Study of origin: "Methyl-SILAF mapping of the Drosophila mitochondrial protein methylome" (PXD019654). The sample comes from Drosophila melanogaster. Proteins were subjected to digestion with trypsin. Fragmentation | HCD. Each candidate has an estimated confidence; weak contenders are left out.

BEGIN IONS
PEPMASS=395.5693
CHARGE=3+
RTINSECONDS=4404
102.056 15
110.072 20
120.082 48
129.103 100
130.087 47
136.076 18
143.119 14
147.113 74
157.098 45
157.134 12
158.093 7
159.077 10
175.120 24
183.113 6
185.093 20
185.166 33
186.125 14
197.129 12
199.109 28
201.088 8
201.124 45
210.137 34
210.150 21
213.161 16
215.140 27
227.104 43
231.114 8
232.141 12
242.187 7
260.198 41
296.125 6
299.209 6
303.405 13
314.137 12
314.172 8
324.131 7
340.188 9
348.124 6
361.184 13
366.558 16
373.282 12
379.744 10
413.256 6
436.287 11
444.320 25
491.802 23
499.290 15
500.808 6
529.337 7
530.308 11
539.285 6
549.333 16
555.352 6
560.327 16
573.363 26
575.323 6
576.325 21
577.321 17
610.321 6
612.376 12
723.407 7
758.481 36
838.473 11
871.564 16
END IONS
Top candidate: SPEIGKEAILK (prob. 99%)
Calculated mass: 1183.6812 Da; Precursor error: +4.1 ppm; Explained intensity: 48%; Bond coverage: 9 of 10; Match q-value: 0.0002; Measured neutral mass: 1183.686 Da; Residues whose order the peaks leave open: G5-K6
Ions assigned:
y1	147.113
y2	260.198
y3	373.282
y4	444.320
y5	573.363
y7	758.481
y7^2	379.744
y8	871.564
y8^2	436.287
y9^2	500.808
y10^2	549.333
y10^3	366.558
b2	185.093
b3	314.137
y1-H2O	129.103
y1-NH3	130.087
y2-H2O	242.187
y5-H2O	555.352
y9-H2O^2	491.802
b3-H2O	296.125
a2	157.098
int. IGK	299.209
int. EAI	314.172
int. PEI	340.188
immonium E	102.056